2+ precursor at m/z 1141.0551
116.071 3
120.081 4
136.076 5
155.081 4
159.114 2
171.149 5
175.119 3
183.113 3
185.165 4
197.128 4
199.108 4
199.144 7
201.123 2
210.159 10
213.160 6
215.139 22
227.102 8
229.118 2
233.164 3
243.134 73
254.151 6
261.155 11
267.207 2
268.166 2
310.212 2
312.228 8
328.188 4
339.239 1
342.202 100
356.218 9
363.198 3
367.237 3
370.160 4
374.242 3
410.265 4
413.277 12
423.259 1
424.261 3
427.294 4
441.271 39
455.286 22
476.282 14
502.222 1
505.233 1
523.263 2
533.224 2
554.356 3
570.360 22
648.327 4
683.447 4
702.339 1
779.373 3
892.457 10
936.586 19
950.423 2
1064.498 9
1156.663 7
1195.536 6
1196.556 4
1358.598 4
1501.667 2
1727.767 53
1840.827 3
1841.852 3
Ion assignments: 175.12 y1 | 363.20 y3 | 476.28 y4 | 648.33 y6 | 779.37 y7 | 892.46 y8 | 1064.50 y10 | 1195.54 y11 | 1358.60 y12 | 1501.67 y13 | 1727.77 y15 | 1840.83 y16 | 243.13 b2 | 342.20 b3 | 441.27 b4 | 554.36 b5 | 423.26 b4-H2O | 215.14 a2 | 413.28 a4 | 171.15 internal-VV-CO | 185.17 internal-VI-CO | 199.11 internal-PE-CO | 199.14 internal-VV | 201.12 internal-DI-CO | 213.16 internal-VI | 227.10 internal-PE | 229.12 internal-DI | 310.21 internal-VIP | 312.23 internal-VVI | 370.16 internal-PEE[+14.0157] | 455.29 internal-E[+14.0157]VVI | 533.22 internal-PEE[+14.0157]Y | 136.08 immonium Y
Hits:
#1 VE[+14.0157]VVIPEE[+14.0157]YMGDIMGDITSR (prob. 85%)
#2 anything else (prob. 15%)
PTMs: methylation on E2 and methylation on E8; Formula: C99H161N23O34S2; Theoretical neutral mass: 2280.1018 Da; Error: -2.7 ppm; Source protein: Elongation factor G (fusA, P80868); Residues: 606-625; Organism: Bacillus subtilis; Observed mass: 2280.096 Da

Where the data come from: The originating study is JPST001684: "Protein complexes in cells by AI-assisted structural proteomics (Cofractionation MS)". Biological source: Bacillus subtilis subsp. subtilis str. 168. Experimental condition: strain: 168. enzyme=trypsin. Spectrometer: Q Exactive.